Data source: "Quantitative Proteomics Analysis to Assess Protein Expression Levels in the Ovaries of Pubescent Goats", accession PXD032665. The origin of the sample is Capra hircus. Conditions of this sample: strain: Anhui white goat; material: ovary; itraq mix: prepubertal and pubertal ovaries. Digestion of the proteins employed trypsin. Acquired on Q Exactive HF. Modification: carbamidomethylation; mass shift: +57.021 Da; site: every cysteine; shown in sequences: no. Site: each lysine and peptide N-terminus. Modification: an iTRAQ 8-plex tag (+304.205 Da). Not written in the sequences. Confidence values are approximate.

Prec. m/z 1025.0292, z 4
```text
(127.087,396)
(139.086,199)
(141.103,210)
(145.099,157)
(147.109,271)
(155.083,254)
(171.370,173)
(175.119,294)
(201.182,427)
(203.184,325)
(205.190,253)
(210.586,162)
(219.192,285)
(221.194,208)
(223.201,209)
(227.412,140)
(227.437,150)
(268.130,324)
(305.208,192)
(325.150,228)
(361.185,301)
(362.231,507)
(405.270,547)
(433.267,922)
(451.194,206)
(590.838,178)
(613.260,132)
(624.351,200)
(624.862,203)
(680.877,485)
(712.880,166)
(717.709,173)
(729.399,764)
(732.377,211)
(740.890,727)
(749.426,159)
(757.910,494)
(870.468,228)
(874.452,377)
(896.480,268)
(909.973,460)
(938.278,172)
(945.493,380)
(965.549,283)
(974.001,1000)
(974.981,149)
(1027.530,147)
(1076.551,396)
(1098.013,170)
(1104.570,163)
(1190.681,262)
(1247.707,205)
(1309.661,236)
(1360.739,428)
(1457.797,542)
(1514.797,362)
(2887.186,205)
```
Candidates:
* GAP(ox)GEKGEGGP(ox)P(ox)GAAGPP(ox)GGSGPAGPP(ox)GP(ox)QGVKGER (confidence 0.35)
Identified fragments: {"127.087": "internal GP-CO", "155.083": "internal GP", "175.119": "y1", "268.130": "internal GPP(ox)", "325.150": "internal GPP(ox)G", "361.185": "y3", "362.231": "b1", "405.270": "a2", "433.267": "b2", "624.351": "y9^2", "680.877": "y10^2", "717.709": "y20^3", "729.399": "y11^2", "732.377": "b5", "757.910": "y12^2", "870.468": "y15^2", "874.452": "b13^2", "909.973": "b14^2", "945.493": "b15^2", "974.001": "b16^2", "1027.530": "y19^2", "1104.570": "y21^2", "1190.681": "y8", "1247.707": "y9", "1360.739": "y10", "1457.797": "y11", "1514.797": "y12"}